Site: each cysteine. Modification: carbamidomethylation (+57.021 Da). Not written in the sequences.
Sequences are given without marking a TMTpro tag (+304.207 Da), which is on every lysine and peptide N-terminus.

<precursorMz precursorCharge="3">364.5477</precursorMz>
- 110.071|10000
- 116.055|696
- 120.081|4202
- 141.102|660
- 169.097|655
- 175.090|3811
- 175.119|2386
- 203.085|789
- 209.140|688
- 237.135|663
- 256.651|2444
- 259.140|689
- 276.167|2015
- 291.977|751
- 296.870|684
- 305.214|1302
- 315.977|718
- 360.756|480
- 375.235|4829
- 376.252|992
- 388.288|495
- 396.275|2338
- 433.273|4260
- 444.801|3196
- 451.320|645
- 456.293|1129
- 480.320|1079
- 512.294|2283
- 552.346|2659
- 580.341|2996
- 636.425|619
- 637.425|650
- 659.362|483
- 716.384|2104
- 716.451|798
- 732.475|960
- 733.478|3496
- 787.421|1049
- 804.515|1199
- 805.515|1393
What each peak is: y1 +R = 175.119, y2 +T = 276.167, y3 +V = 375.235, y4 +H = 512.294, y4^2 = 256.651, y5 +F = 659.362, y6 +G = 716.384, b1 +A = 376.252, b2 +G = 433.273, b3 +F = 580.341, y2-17 = 259.140, a3 = 552.346, internal HV-28 = 209.140, internal HV = 237.135, immonium H = 110.071, immonium F = 120.081, tag ion = 305.214
Putative peptide: AGFHVTR, high
Modified residues: only the fixed ones
Error: +0.4 ppm
Matched intensity: 61%
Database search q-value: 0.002
Source protein: Fibrillin-1 (Fbn1, Q61554)
Protein's organism: Mus musculus

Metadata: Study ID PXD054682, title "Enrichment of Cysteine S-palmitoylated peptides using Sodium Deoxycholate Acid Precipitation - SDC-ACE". Organisms in this study: Acyrthosiphon pisum and Mus musculus. Sample details: material: tissue membrane protein fraction (pooled TMT mix of six tissues); tmt channels: kidney, heart, brain, liver, brown adipose tissue, white adipose tissue (2 replicates each), tissue mixture; extract: SDC-ACE enriched de-palmitoylated peptides; method: TMTpro labelling, high pH RP fractionation, Orbitrap Exploris 480, HCD; fraction: high pH fraction 04. The protease here was trypsin. Fragmentation technique: HCD.